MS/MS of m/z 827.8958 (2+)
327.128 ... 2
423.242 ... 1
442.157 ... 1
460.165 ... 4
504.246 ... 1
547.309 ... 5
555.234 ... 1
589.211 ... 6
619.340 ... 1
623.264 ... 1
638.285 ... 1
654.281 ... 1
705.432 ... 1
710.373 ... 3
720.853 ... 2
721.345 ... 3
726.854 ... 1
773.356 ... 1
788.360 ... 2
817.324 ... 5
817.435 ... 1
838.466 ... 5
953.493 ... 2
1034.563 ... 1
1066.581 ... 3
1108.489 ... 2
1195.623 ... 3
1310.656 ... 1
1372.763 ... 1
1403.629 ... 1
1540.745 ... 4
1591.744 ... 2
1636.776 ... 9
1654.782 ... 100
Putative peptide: [Carbamidomethyl]-GTEDELDKYSEALK
P(correct): 80%
Other contenders: GTE[Carbamidomethyl]DELDKYSEALK, 5%; something else, 15%
The site of the modification is ambiguous.
Measured neutral mass: 1653.777 Da
Assigned peaks for the leading candidate: {"prec": 1654.782, "b5": 589.211, "b7": 817.324, "y7": 838.466, "y5": 547.309, "y13": 1540.745, "b4": 460.165, "y6": 710.373, "y9": 1066.581, "y10": 1195.623, "y8": 953.493, "b9": 1108.489, "b3-H2O": 327.128, "b4-H2O": 442.157, "y11": 1310.656}

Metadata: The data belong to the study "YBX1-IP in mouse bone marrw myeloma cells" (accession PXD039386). The sample is from Mus musculus. The sample: material: bone marrow myeloma cells; treatment: immunoprecipitation with anti-YBX1 antibody; extract: YBX1 immunoprecipitate, in-gel trypsin digest. Peptides were generated by digestion with trypsin. Recorded with CID fragmentation (instrument: Q Exactive HF).